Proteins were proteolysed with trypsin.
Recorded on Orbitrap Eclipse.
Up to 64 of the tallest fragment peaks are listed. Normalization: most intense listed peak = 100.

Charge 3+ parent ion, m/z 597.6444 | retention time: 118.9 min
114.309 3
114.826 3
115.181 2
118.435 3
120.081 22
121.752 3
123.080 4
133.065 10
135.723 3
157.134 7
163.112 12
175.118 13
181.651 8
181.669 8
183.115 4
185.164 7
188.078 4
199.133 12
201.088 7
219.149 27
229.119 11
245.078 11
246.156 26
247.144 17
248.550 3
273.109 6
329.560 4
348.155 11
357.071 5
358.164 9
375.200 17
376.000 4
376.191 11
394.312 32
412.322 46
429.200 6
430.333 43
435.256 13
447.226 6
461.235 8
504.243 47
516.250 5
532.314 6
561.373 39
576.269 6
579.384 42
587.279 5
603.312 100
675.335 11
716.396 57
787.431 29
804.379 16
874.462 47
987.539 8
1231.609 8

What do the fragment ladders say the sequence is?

The 3+ precursor at m/z 597.6444 corresponds to a neutral mass of 1789.911 Da.

In the y series, reading runs from the C-terminus and begins at water plus a proton (19.018):
y1 175.118: +156.100 = R
y2 246.156: +71.038 = A
y3 375.200: +129.044 = E
y4 504.243: +129.043 = E
y5 603.312: +99.069 = V
y6 716.396: +113.084 = L/I
y7 787.431: +71.035 = A
y8 874.462: +87.031 = S
y9 987.539: +113.077 = L/I
y11 1231.609: +244.070 = perhaps D + E, or M(+15.99) + P (order unknown)
MH+ minus the last y ion: 559.31 = a stretch of undetermined residues

b series, N-terminal residue first, counted from a proton (1.007):
b2 247.144: +246.137 = perhaps F + V (order unknown)
b3 376.191: +129.047 = E
b4 447.226: +71.035 = A
b6 675.335: +228.109 = perhaps D + L/I, or E + V, or M + P (order unknown)
b7 804.379: +129.044 = E

Between the cleavages of b 447.226 and y 1231.609, by the precursor mass: 113.09 = L/I
Between the cleavages of b 675.335 and y 1231.609, by the precursor mass: 115.02 = D

Putting the steps together: {246.137}EALDELSALVEEAR. This is not a full sequence. Each L may be isoleucine.

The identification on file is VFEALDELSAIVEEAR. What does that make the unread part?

The gap of 246.137 is VF, calculated 246.137.
Whole peptide: calculated 1789.910 Da, measured 1789.911.

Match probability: 0.99
Fragment annotation:
603.31,y5
716.40,y6
504.24,y4
874.46,y8
787.43,y7
219.15,a2
246.16,y2
120.08,F immonium
375.20,y3
247.14,b2
804.38,b7
175.12,y1
245.08,int DE
376.19,b3
229.12,int LD
348.16,int FEA
675.34,b6
358.16,int LDE
1231.61,y11
987.54,y9
201.09,int EA
447.23,b4
429.20,int EALD